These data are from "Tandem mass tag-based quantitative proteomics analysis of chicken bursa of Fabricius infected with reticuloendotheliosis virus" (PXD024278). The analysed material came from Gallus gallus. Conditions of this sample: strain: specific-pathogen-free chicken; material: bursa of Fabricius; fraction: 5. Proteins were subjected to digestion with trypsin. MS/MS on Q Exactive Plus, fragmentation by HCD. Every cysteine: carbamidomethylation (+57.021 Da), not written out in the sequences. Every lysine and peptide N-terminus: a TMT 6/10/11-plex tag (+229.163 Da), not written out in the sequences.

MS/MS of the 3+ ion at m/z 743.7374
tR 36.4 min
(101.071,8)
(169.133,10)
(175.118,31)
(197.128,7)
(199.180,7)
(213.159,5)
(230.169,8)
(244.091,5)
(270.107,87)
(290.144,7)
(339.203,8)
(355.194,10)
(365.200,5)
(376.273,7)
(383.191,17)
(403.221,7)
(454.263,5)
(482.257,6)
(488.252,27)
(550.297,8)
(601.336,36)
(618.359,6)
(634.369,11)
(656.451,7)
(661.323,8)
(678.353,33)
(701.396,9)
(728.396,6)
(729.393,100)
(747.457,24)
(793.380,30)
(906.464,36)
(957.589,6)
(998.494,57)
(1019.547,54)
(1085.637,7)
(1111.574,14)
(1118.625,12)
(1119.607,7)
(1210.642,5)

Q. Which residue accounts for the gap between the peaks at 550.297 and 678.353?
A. A difference of 128.056 is observed; it matches glutamine (Q), residue mass 128.059.

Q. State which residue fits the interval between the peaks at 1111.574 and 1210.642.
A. Gap of 99.068 observed, consistent with residue mass 99.068 for valine (V).

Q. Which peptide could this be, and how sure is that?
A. EEIQPGDLVIIDQFIDR [confident]

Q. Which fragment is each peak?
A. 101.071 = Q immonium, 175.118 = y1, 213.159 = internal-LV, 230.169 = intact tag, 244.091 = internal-DQ, 270.107 = internal-PGD, 290.144 = y2, 339.203 = internal-IQP, 383.191 = internal-PGDL, 482.257 = internal-PGDLV, 488.252 = b2, 550.297 = y4, 601.336 = b3, 661.323 = y5-NH3, 678.353 = y5, 701.396 = a4, 729.393 = b4, 793.380 = y6, 906.464 = y7, 998.494 = b7, 1019.547 = y8, 1111.574 = b8, 1210.642 = b9

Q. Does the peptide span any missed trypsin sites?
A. No.

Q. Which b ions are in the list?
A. b2, b3, b4, b7, b8 and b9.